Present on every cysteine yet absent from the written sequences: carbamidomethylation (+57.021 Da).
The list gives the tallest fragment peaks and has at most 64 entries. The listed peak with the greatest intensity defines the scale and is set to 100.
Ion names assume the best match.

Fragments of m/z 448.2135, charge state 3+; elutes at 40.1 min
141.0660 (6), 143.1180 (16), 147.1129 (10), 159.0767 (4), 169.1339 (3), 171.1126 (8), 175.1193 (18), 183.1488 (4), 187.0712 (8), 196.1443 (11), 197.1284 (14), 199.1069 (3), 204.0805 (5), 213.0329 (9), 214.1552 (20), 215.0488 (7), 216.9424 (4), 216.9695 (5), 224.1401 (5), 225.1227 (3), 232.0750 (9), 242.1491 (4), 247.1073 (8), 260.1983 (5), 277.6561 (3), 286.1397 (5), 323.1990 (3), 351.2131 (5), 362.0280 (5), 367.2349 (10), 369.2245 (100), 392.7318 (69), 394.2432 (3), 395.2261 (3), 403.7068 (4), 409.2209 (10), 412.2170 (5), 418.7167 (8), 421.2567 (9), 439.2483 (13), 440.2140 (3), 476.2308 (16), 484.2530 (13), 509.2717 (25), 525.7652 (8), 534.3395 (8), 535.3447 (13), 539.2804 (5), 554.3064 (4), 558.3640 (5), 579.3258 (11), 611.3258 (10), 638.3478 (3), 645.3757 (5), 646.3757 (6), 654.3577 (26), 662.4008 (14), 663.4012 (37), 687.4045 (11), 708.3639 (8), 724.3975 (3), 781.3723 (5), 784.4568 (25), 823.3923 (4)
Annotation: 147.11 y1 | 418.72 y7(2+) | 476.23 y8(2+) | 525.77 y9(2+)
Interpretation: EYVDFEREAGK
Probability: 90%
Other possibilities: nothing close
Formula: C59H87N15O21
Precursor error: -1.1 ppm
Backbone bonds with an ion: 4 of 10
Residues whose order the peaks leave open: E1-Y2, F5-G10
Likely interfering peptide: ADEGISFR [z=2] - 175.12 y1 | 187.07 b2 | 409.22 y3 | 579.33 y5 | 708.36 y6 | 823.39 y7

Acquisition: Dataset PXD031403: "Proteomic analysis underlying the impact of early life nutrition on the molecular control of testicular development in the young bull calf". The sample under study is from Bos taurus. The sample: material: testes parenchyma. Proteins were digested with trypsin. The instrument was Q Exactive, and the fragmentation method was HCD.